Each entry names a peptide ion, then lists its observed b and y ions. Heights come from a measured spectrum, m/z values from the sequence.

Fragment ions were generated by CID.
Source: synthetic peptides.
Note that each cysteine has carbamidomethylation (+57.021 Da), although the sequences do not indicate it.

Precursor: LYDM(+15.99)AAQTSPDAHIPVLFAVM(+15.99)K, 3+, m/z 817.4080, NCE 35
[277.155,22] "b2"
[294.148,13] "y2"
[306.165,3] "y5++"
[392.182,32] "b3"
[393.217,24] "y3"
[412.241,6] "y7++"
[460.767,32] "y8++"
[464.254,20] "y4"
[517.309,11] "y9++"
[539.217,48] "b4"
[585.839,29] "y10++"
[610.254,104] "b5"
[611.322,58] "y5"
[621.357,148] "y11++"
[678.871,249] "y12++"
[681.291,119] "b6"
[709.306,190] "b13++"
[724.406,102] "y6"
[727.397,276] "y13++"
[765.848,360] "b14++"
[770.913,391] "y14++"
[809.350,103] "b7"
[821.437,27] "y15++"
[823.475,4] "y7"
[863.909,28] "b16++"
[885.466,239] "y16++"
[910.398,75] "b8"
[920.451,999] "b17++"
[920.527,999] "y8"
[920.985,999] "y17++"
[956.503,288] "y18++"
[993.985,17] "b18++"
[997.430,99] "b9"
[1030.021,196] "y19++"
[1033.611,82] "y9"
[1079.038,68] "b20++"
[1087.535,606] "y20++"
[1094.482,51] "b10"
[1152.556,21] "b21++"
[1169.066,46] "y21++"
[1170.670,38] "y10"
[1209.509,32] "b11"
[1241.708,14] "y11"
[1280.546,5] "b12"
[1356.734,42] "y12"
[1453.787,15] "y13"
[1530.689,6] "b14"
[1540.819,4] "y14"
[1641.867,2] "y15"

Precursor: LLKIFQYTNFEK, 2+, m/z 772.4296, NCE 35
[227.175,12] "b2"
[276.155,18] "y2"
[355.270,65] "b3"
[372.244,8] "b6++"
[401.193,6] "y6++"
[423.224,37] "y3"
[465.222,1] "y7++"
[468.354,336] "b4"
[504.300,9] "b8++"
[537.267,75] "y4"
[561.321,2] "b9++"
[595.298,6] "y9++"
[615.423,124] "b5"
[634.856,7] "b10++"
[638.314,154] "y5"
[659.346,964] "y10++"
[699.377,15] "b11++"
[715.888,159] "y11++"
[743.481,122] "b6"
[801.378,260] "y6"
[906.545,84] "b7"
[929.436,214] "y7"
[1007.592,52] "b8"
[1076.505,999] "y8"
[1121.635,34] "b9"
[1189.589,527] "y9"
[1268.704,38] "b10"
[1317.684,77] "y10"
[1397.746,79] "b11"

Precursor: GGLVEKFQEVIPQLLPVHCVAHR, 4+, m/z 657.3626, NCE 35
[192.111,1] "y3++"
[214.776,1] "y5+++"
[228.134,11] "b3"
[241.645,3] "y4++"
[260.462,4] "y6+++"
[321.661,4] "y5++"
[325.836,4] "y8+++"
[327.203,8] "b4"
[363.531,8] "y9+++"
[366.208,2] "b7++"
[383.215,6] "y3"
[390.190,5] "y6++"
[401.226,9] "y10+++"
[430.237,9] "b8++"
[456.245,15] "b5"
[476.263,351] "y12+++"
[482.283,8] "y4"
[488.251,27] "y8++"
[494.759,34] "b9++"
[513.957,58] "y13+++"
[544.293,216] "b10++"
[544.793,216] "y9++"
[584.340,38] "b6"
[600.835,399] "b11++"
[601.335,399] "y10++"
[632.681,34] "y16+++"
[642.314,54] "y5"
[649.361,45] "b12++"
[662.379,4] "b18+++"
[713.390,17] "b13++"
[713.890,999] "y12++"
[715.722,11] "b19+++"
[724.402,21] "y18+++"
[731.409,18] "b7"
[767.416,68] "y19+++"
[769.932,22] "b14++"
[770.432,75] "y13++"
[772.424,29] "b21+++"
[779.373,27] "y6"
[800.439,454] "y20+++"
[819.967,15] "y14++"
[826.475,15] "b15++"
[838.133,37] "y21+++"
[859.467,18] "b8"
[878.441,20] "y7"
[884.488,14] "y15++"
[924.535,4] "b17++"
[948.517,5] "y16++"
[975.494,8] "y8"
[988.510,11] "b9"
[1022.051,1] "y17++"
[1087.578,51] "b10"
[1088.578,28] "y9"
[1150.620,1] "y19++"
[1158.133,1] "b21++"
[1200.662,57] "b11"
[1201.662,54] "y10"
[1256.697,1] "y21++"
[1297.715,1] "b12"
[1651.942,1] "b15"

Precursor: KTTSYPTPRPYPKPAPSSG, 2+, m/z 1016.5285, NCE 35
[331.198,6] "b3"
[347.156,118] "y4"
[418.193,15] "y5"
[418.230,15] "b4"
[452.232,3] "y9++"
[515.246,132] "y6"
[565.304,2] "b10++"
[578.809,5] "y11++"
[581.293,93] "b5"
[627.336,5] "y12++"
[643.341,13] "y7"
[646.835,1] "b11++"
[678.346,7] "b6"
[695.362,4] "b12++"
[726.386,56] "y14++"
[740.394,77] "y8"
[759.409,27] "b13++"
[779.393,48] "b7"
[807.917,81] "y15++"
[807.936,81] "b14++"
[843.454,286] "b15++"
[851.433,48] "y16++"
[876.446,6] "b8"
[891.981,25] "b16++"
[901.957,185] "y17++"
[903.457,19] "y9"
[935.497,49] "b17++"
[952.481,325] "y18++"
[979.013,67] "b18++"
[1000.510,50] "y10"
[1032.547,48] "b9"
[1129.600,3] "b10"
[1156.611,15] "y11"
[1253.664,260] "y12"
[1292.663,118] "b11"
[1354.711,59] "y13"
[1389.716,43] "b12"
[1451.764,999] "y14"
[1517.811,446] "b13"
[1614.828,84] "y15"
[1614.864,84] "b14"
[1685.901,92] "b15"
[1701.859,45] "y16"
[1782.954,1] "b16"
[1802.907,37] "y17"
[1869.986,1] "b17"
[1903.955,11] "y18"

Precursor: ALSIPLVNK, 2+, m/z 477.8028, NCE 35
[147.113,6] "y1"
[185.128,212] "b2"
[237.158,1] "y4++"
[261.156,40] "y2"
[272.160,79] "b3"
[285.684,94] "y5++"
[360.224,17] "y3"
[385.245,161] "b4"
[385.742,161] "y7++"
[442.284,29] "y8++"
[473.308,1] "y4"
[482.297,3] "b5"
[570.361,999] "y5"
[595.381,8] "b6"
[683.445,102] "y6"
[694.450,12] "b7"
[770.477,919] "y7"
[808.493,11] "b8"
[883.561,1] "y8"